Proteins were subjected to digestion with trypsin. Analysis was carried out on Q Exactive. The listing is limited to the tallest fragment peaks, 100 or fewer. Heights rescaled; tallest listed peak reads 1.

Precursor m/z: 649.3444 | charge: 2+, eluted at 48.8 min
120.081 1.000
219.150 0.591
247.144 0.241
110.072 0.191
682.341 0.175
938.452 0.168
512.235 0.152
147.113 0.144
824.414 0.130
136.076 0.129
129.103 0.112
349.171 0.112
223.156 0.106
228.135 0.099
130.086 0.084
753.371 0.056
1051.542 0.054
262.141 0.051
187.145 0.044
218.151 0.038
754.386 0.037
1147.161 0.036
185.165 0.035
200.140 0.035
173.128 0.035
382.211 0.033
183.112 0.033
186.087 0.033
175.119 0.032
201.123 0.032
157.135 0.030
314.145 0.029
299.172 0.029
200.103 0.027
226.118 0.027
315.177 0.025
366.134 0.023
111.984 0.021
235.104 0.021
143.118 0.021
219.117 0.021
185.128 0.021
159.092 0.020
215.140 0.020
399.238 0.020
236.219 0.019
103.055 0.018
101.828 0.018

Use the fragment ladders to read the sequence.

The precursor's neutral mass is 1296.674 Da, given m/z 649.3444 and charge 2+.

y series read C-terminus first; origin at water plus a proton (19.018):
y1 147.113: +128.095 = K
y2 262.141: +115.028 = D
y3 349.171: +87.030 = S
y4 512.235: +163.064 = Y
y6 682.341: +170.106 = tentatively A + V, or G + L/I, order unknown
y7 753.371: +71.030 = A
y8 824.414: +71.043 = A
y9 938.452: +114.038 = N
y10 1051.542: +113.090 = L/I
Gap between the last y ion and the whole peptide (MH+): 246.14 = tentatively F + V, order unknown

That gives [gap 246.14]LNAA[gap 170.106]YSDK; these steps do not settle the rest. L is written for L/I.

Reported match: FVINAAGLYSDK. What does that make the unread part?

Gap 246.14 -> FV (246.137)
Gap 170.106 -> GL (170.106)
Total: 1296.671 Da calculated, 1296.674 Da from the precursor.

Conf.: 99%
Identified fragments: 120.08 -> F immonium, 129.10 -> y_1-18, 130.09 -> y_1-17, 136.08 -> Y immonium, 147.11 -> y_1, 186.09 -> int. NA, 200.10 -> int. AAG, 200.14 -> int. IN-28, 219.15 -> a_2, 228.14 -> int. IN, 247.14 -> b_2, 262.14 -> y_2, 299.17 -> int. INA, 314.15 -> int. NAAG, 349.17 -> y_3, 512.24 -> y_4, 682.34 -> y_6, 753.37 -> y_7, 824.41 -> y_8, 938.45 -> y_9, 1051.54 -> y_10